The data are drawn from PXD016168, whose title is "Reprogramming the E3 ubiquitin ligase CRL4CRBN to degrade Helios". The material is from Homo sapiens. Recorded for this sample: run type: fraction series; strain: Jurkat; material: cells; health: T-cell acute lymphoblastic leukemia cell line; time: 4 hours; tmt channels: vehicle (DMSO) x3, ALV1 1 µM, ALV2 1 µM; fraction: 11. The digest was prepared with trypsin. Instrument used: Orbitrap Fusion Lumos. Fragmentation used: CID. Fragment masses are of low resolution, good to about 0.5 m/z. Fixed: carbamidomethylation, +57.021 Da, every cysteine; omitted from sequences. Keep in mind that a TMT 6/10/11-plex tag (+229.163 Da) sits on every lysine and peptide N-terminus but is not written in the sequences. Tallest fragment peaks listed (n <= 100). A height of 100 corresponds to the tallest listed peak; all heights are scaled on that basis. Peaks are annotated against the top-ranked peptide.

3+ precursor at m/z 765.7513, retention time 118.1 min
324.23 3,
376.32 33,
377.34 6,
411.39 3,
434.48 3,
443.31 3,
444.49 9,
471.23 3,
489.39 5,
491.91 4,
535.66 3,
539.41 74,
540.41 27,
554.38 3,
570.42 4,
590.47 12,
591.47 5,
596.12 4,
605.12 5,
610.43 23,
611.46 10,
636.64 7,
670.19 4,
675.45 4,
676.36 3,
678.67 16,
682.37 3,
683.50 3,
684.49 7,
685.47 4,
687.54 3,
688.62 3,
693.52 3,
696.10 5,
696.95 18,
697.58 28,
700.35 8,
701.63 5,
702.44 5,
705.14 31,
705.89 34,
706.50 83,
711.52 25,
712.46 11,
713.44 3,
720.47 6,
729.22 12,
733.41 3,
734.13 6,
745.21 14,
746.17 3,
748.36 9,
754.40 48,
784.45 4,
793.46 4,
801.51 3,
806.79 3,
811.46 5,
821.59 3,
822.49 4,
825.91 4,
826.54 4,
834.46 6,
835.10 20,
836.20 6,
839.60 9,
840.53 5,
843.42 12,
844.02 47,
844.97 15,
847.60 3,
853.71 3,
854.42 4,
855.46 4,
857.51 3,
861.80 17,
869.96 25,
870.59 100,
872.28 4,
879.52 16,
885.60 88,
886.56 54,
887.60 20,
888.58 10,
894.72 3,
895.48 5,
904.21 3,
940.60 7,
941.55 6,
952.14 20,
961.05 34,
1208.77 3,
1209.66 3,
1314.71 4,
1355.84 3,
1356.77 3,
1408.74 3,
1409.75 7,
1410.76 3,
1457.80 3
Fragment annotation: b7 885.60, y2 539.41, b7 13C 886.56, y10²⁺ 705.89, y1 376.32, b15-H2O²⁺ 869.96, y4 711.52, y3 610.43, y10-H2O²⁺ 696.95, b11²⁺ 678.67, b12²⁺ 729.22, b14²⁺ 843.42, y4 13C 712.46, y3 13C 611.46, y5 839.60, b5 684.49, y6 940.60, y1 13C 377.34, y5 13C 840.53, b4 570.42, b5 13C 685.47, b8²⁺ 491.91, y5-NH3 822.49, b11 1355.84, b10 1208.77
Best candidate: VLGANSNPPEFTQTAYK
Est. probability: 99%
Modified residues: only the fixed ones; Theoretical neutral mass: 2294.2312 Da; Bonds covered: 11 of 16; From protein: Protocadherin Fat 1 (FAT1, Q14517); Residues: 453-469; Species: Homo sapiens; Precursor neutral mass: 2294.232 Da; Order not shown by the fragments: V1-A4, S6-N7, P9-E10